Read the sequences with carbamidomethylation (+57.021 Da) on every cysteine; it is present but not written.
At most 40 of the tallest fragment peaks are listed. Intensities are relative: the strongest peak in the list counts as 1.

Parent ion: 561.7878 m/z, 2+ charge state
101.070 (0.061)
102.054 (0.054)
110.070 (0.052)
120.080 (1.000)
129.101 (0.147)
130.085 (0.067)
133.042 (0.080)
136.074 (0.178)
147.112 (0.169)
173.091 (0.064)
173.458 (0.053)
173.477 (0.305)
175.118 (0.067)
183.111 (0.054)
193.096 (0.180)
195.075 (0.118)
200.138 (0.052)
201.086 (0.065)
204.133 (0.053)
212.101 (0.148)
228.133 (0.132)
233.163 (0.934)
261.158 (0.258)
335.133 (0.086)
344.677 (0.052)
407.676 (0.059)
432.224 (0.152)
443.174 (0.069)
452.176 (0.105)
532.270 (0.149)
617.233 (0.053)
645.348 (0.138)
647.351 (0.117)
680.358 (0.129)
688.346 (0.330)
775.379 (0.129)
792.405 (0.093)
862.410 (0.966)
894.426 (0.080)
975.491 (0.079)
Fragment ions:
147.112,y1 +K
688.346,y6
344.677,y6^2
775.379,y7 +S
862.410,y8 +S
975.491,y9 +L
261.158,b2 +FL
532.270,b5 +SSP
129.101,y1-18
130.085,y1-17
233.163,a2
443.174,internal-PTDE
102.054,immonium E
120.080,immonium F
Plausible peptides: {"FLSSPTDEVK": "99%"}
PTMs: none
Calculated mass: 1121.5605 Da
Backbone bonds with an ion: 6 of 9
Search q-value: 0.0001
Precursor neutral mass: 1121.561 Da
Stretches of unproven order: T6-V9

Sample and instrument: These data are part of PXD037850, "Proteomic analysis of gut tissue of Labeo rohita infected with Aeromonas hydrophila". Species sampled: Labeo rohita. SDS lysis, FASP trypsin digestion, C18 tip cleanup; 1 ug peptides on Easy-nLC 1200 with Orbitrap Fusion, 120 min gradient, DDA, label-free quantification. Conditions of this sample: material: intestine tissue; treatment: vehicle (PBS injection); time: 48 hours post infection. Digestion: trypsin. Fragmentation was carried out by HCD, with Orbitrap Fusion as the instrument.